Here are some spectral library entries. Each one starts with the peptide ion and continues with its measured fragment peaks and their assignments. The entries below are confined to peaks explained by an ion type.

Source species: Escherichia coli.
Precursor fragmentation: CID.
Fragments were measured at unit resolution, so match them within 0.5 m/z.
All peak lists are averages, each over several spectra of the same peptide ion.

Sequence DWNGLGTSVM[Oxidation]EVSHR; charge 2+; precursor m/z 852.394
m/z=399.3, I=0.30 [y3+];
m/z=400.2, I=0.07 [y3+ iso1];
m/z=473.2, I=0.16 [b4+];
m/z=498.3, I=0.15 [y4+];
m/z=558.3, I=0.07 [a5+];
m/z=559.6, I=0.07 [y10++];
m/z=569.2, I=0.10 [b5-NH3+];
m/z=627.4, I=0.21 [y5+];
m/z=636.0, I=0.08 [y12-H2O++];
m/z=644.9, I=0.25 [y12++];
m/z=702.1, I=0.25 [y13++];
m/z=726.4, I=0.08 [b7-H2O+];
m/z=774.4, I=0.28 [y6+];
m/z=775.4, I=0.11 [y6+ iso1];
m/z=795.2, I=0.86 [y14++];
m/z=873.5, I=0.17 [y7+];
m/z=874.4, I=0.07 [y7+ iso1];
m/z=960.4, I=0.40 [y8+];
m/z=961.5, I=0.19 [y8+ iso1];
m/z=1061.4, I=0.22 [y9+];
m/z=1062.5, I=0.15 [y9+ iso1];
m/z=1100.5, I=0.14 [y10-H2O+];
m/z=1118.5, I=1.00 [y10+];
m/z=1119.4, I=0.50 [y10+ iso1];
m/z=1288.6, I=0.19 [y12+];
m/z=1289.5, I=0.11 [y12+ iso1];
m/z=1529.7, I=0.07 [b14+]
Assignment confidence: 99%

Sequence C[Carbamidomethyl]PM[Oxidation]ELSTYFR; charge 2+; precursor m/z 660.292
m/z=240.1, I=0.04 [b2-H2O+];
m/z=258.2, I=0.03 [b2+];
m/z=322.3, I=0.07 [y2+];
m/z=485.2, I=0.15 [y3+];
m/z=486.4, I=0.03 [y3+ iso1];
m/z=516.2, I=0.04 [b4-H2O+];
m/z=531.8, I=0.10 [y8++];
m/z=534.2, I=0.12 [b4+];
m/z=580.5, I=0.41 [y9++];
m/z=586.3, I=0.26 [y4+];
m/z=587.2, I=0.07 [y4+ iso1];
m/z=673.3, I=1.00 [y5+];
m/z=674.3, I=0.32 [y5+ iso1];
m/z=716.3, I=0.03 [b6-H2O+];
m/z=786.4, I=0.53 [y6+];
m/z=787.4, I=0.17 [y6+ iso1];
m/z=897.4, I=0.04 [y7-H2O+];
m/z=915.5, I=0.33 [y7+];
m/z=916.5, I=0.16 [y7+ iso1];
m/z=980.4, I=0.03 [b8-H2O+];
m/z=998.4, I=0.17 [b8+];
m/z=999.5, I=0.09 [b8+ iso1];
m/z=1062.4, I=0.25 [y8+];
m/z=1063.5, I=0.10 [y8+ iso1]
Assignment confidence: 99%